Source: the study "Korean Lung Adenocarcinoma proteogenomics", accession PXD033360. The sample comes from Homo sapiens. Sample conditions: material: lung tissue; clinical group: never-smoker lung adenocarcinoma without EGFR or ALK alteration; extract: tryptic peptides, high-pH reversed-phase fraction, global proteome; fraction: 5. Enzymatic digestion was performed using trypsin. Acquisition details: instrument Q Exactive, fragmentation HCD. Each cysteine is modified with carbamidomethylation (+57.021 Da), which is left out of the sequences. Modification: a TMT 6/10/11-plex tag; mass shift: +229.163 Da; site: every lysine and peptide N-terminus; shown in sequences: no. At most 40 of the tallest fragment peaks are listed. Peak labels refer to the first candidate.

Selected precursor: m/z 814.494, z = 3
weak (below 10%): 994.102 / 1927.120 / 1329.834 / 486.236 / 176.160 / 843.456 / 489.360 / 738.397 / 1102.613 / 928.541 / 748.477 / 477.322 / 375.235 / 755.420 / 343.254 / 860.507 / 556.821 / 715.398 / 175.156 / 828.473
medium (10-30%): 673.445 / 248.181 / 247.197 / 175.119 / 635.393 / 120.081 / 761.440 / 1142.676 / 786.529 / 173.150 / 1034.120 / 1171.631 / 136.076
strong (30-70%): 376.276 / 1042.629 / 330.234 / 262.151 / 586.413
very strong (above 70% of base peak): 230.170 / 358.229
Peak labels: 120.081 is Imm-F, 136.076 is Imm-Y, 230.170 is tag ion, 330.234 is a1, 358.229 is b1, 376.276 is y1, 486.236 is internal PPYQ, 489.360 is y2, 556.821 is b7 2+, 586.413 is y3, 673.445 is y4, 715.398 is b4, 755.420 is internal PPYQLR, 786.529 is y5, 828.473 is b12 2+, 843.456 is b5, 928.541 is b14 2+, 994.102 is y15 2+, 1034.120 is y16-NH3 2+, 1042.629 is y16 2+, 1329.834 is y10
Interpretation: QPPYQLRPSLFVLSPIK - 99%
Monoisotopic mass: 2440.4612 Da; Share of listed intensity explained: 70%; Source protein: Synaptopodin (SYNPO, Q8N3V7); Protein's organism: Homo sapiens; Neutral mass: 2440.460 Da; Order not shown by the fragments: P3-Y4, L6-R7, P8-V12